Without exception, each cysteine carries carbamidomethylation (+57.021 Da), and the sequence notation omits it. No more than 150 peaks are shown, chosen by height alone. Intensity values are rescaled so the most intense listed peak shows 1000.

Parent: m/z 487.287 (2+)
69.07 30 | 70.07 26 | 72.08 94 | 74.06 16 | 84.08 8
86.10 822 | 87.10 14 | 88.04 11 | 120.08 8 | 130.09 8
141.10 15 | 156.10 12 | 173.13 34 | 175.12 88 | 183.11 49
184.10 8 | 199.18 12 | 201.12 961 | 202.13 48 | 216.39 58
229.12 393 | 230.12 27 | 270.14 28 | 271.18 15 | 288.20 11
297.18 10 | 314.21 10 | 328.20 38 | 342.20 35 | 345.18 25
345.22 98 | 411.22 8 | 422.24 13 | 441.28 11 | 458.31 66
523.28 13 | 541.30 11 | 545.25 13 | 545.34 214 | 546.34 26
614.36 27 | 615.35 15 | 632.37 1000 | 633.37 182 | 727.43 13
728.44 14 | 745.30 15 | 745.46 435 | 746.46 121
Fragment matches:
86.10 imm. L/I
87.10 imm. L/I M+1
88.04 a1
175.12 y1
201.12 a2
202.13 a2 M+1
229.12 b2
230.12 b2 M+1
271.18 y2-NH3
288.20 y2
314.21 a3
328.20 y3-NH3
342.20 b3
345.18 int. SSLG
345.22 y3
411.22 b4-H2O
441.28 y4-NH3
545.34 y5
546.34 y5 M+1
614.36 y6-H2O
632.37 y6
633.37 y6 M+1
745.46 y7
746.46 y7 M+1
ID: DLISSLGLR
Certainty: 99%
Mods: none | Elemental formula: C42H76N12O14 | Monoisotopic mass: 972.5604 Da | Bond coverage: 6 of 8 | Organism: Streptococcus mutans | Observed mass: 972.559 Da

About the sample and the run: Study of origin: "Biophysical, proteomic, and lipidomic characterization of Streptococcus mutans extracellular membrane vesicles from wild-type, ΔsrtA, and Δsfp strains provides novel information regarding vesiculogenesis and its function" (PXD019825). Sample species: Streptococcus mutans serotype C. Sample details: material: cytoplasmic membrane; medium: Terleckyj defined medium; genotype: sfp deletion. Proteolysis: trypsin. What were the spectra measured on? Q Exactive HF.